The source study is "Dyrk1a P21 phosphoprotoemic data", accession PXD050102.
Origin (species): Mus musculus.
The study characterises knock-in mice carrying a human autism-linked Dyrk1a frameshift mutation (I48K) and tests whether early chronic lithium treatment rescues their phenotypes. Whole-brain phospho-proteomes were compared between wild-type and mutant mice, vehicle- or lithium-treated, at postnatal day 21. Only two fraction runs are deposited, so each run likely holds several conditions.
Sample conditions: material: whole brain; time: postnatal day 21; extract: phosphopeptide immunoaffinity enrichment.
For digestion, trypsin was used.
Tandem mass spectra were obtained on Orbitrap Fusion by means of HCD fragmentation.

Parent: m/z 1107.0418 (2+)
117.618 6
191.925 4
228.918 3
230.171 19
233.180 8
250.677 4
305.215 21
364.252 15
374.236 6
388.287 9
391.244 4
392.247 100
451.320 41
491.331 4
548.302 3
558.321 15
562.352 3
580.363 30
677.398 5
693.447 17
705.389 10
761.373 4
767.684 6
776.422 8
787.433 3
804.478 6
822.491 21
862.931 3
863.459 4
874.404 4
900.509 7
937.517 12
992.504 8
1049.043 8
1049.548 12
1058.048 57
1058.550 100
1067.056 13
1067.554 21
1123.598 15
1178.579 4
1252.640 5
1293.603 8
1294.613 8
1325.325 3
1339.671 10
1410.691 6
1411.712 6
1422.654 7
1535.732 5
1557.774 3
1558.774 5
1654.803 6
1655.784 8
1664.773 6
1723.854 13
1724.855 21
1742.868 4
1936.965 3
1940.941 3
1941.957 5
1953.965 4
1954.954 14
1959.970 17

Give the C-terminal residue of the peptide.
K (lysine).

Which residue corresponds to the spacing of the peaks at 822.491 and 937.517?
A gap of 115.026 fits aspartate (D), residue mass 115.027.

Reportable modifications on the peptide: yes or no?
Yes. To report: a TMTpro tag on the N-terminus, phosphorylation on S3 and a TMTpro tag on K13.

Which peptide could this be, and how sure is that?
(+304.21)-SPS(+79.97)FASEWDEIEK(+304.21)
Match probability: 0.98

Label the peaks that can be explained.
305.215,tag ion
364.252,a1
392.247,b1
451.320,y1
558.321,b3-H3PO4
562.352,y2-H2O
580.363,y2
693.447,y3
705.389,b4-H3PO4
776.422,b5-H3PO4
804.478,y4-H2O
822.491,y4
863.459,b6-H3PO4
874.404,b5
937.517,y5
992.504,b7-H3PO4
1058.048,prec-H3PO4++
1058.550,prec-H3PO4++ isotope
1123.598,y6
1178.579,b8-H3PO4
1252.640,y7
1293.603,b9-H3PO4
1294.613,b9-H3PO4 isotope
1339.671,y8
1422.654,b10-H3PO4
1535.732,b11-H3PO4
1557.774,y10
1558.774,y10 isotope
1664.773,b12-H3PO4
1723.854,y12-H3PO4
1724.855,y12-H3PO4 isotope

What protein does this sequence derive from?
Ankyrin repeat and SAM domain-containing protein 1A (Anks1a, P59672), residues 677 to 689; number of other genes with the same peptide: 2.